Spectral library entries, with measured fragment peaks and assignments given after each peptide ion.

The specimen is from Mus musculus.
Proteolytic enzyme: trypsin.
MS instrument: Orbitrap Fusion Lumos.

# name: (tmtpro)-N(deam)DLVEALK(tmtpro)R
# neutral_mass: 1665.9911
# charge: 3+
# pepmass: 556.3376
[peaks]
110.07	869
120.08	206
136.07	238
175.12	539 <y1>
178.30	92
230.17	292
305.21	262 <whole tag>
323.22	356
388.29	132
413.93	87
418.30	95
420.24	469 <b1>
451.32	156
517.37	145
535.27	405 <b2>
546.35	110
590.39	159 <y2-17>
616.43	206
617.39	107
627.32	307
648.35	351 <b3>
753.43	264
791.54	294 <y4>
876.46	191 <b5>
920.58	145 <y5>
947.50	82 <b6>
977.50	435
1087.63	149
1090.58	263
1112.59	86
1132.74	251 <y7>
1226.65	210
1247.76	299 <y8>
1254.65	743
1328.71	93
1344.73	187
1362.79	119
1489.84	116
1493.85	323
1506.86	999
ID confidence: confident, 99%

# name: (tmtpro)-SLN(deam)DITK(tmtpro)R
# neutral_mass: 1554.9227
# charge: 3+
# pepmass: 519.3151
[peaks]
110.07	73
175.09	104
175.12	362 <y1>
230.17	251
305.21	226 <whole tag>
323.22	58
388.29	141
392.25	127 <b1>
414.28	77
442.27	208
451.32	86
505.33	68 <b2>
534.36	115 <int TK(tmtpro)>
590.39	96 <y2-17>
620.36	450 <b3>
631.41	61
644.35	51
660.42	56
663.89	91
691.45	72 <y3-17>
697.90	318
735.38	939 <b4>
779.45	74
821.55	999 <y4>
835.59	87
848.47	88 <b5>
936.58	543 <y5>
1051.61	48 <y6>
1233.66	190
1235.66	325
1239.68	185
1241.68	318
1243.68	412
1245.69	515
1251.72	81
1271.68	81
1377.77	107
1394.92	79
1395.79	822
1537.92	62
ID confidence: confident, 99%

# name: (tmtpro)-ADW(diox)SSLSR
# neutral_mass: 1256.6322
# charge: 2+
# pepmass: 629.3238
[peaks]
112.09	39 <immonium R-17>
158.09	92 <y1-17>
174.05	45
175.12	356 <y1>
230.17	118
233.18	37
245.12	152 <y2-17>
262.15	63 <y2>
274.19	34
305.21	62 <whole tag>
358.21	43 <y3-17>
375.23	46 <y3>
462.27	53 <y4>
491.28	229 <b2>
508.31	146
549.30	88 <y5>
709.35	104 <b3>
732.33	37
749.36	53 <y6-18>
750.34	646 <y6-17>
767.37	690 <y6>
778.37	33 <b4-18>
796.38	100 <b4>
855.41	58 <a5>
865.40	192 <b5-18>
882.39	114 <y7>
883.41	318 <b5>
953.43	68
968.50	41 <a6>
978.48	36 <b6-18>
996.49	93 <b6>
1010.46	32
1025.47	48
1028.47	140
1079.48	192
1096.50	476
1097.50	999
1100.51	776
1125.50	59
1239.63	154
ID confidence: probable, 90%

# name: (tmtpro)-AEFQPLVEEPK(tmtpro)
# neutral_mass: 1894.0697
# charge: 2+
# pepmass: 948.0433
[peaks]
138.05	116
175.12	132
178.30	98
183.15	69
230.17	224
305.21	222 <whole tag>
323.23	63
348.26	72 <a1>
376.25	267 <b1>
385.17	166
388.29	106
394.25	95
418.30	68
434.24	64
451.32	231 <y1>
470.26	59
498.25	121
505.29	411 <b2>
548.37	999 <y2>
568.30	59 <int PLVEE>
624.37	113 <a3>
652.36	389 <b3>
659.40	79 <y3-18>
669.39	100
677.41	113 <y3>
678.39	94
752.42	135 <a4>
769.40	58
780.42	757 <b4>
806.46	144 <y4>
848.46	393
877.47	75 <b5>
905.52	112 <y5>
962.56	99 <a6>
990.55	203 <b6>
1089.62	174 <b7>
1115.66	358 <y7>
1218.67	90 <b8>
1347.70	142 <b9>
1740.94	192
ID confidence: confident, 99%